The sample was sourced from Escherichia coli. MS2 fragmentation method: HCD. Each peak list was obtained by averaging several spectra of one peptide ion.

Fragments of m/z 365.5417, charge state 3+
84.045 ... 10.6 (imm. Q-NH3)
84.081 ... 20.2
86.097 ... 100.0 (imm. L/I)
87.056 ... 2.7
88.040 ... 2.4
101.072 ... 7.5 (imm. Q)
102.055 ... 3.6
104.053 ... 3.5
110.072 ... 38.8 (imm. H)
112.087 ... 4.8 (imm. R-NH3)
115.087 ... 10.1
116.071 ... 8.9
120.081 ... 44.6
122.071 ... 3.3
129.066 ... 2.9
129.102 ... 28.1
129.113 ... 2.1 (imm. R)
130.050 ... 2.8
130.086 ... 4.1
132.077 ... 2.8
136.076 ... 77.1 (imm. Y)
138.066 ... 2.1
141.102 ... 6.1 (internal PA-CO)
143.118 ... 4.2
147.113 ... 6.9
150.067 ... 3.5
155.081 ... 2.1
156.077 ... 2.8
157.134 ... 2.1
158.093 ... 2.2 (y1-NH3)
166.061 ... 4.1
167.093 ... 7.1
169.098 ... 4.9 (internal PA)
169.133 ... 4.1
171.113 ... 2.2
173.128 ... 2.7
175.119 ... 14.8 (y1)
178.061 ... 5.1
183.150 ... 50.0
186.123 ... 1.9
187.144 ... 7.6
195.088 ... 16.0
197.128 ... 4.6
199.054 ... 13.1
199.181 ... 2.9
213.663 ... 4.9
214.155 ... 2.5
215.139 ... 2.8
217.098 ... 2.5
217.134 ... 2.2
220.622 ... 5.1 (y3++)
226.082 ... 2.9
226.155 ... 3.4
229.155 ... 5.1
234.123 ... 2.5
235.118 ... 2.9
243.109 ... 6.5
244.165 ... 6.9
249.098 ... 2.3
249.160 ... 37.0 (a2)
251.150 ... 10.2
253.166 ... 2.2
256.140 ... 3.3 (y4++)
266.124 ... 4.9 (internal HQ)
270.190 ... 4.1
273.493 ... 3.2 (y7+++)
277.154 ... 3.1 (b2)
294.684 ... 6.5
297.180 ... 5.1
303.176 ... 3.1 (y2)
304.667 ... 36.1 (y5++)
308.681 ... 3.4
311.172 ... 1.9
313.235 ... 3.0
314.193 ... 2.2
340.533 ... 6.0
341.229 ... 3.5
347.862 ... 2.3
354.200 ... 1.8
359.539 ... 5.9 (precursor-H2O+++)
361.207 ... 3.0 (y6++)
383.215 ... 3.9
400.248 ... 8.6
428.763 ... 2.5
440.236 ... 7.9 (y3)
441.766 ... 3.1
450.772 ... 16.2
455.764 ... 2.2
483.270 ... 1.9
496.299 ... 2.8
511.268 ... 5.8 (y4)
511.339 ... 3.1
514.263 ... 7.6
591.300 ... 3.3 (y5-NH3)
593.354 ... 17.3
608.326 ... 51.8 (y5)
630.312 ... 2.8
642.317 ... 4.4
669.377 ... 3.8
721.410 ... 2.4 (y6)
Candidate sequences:
  YLPLPAHQR, 99%
Formula: C51H79N15O12
Calculated monoisotopic mass: 1093.6033 Da
Intensity explained: 49%
Residues whose order the peaks leave open: Y1-L2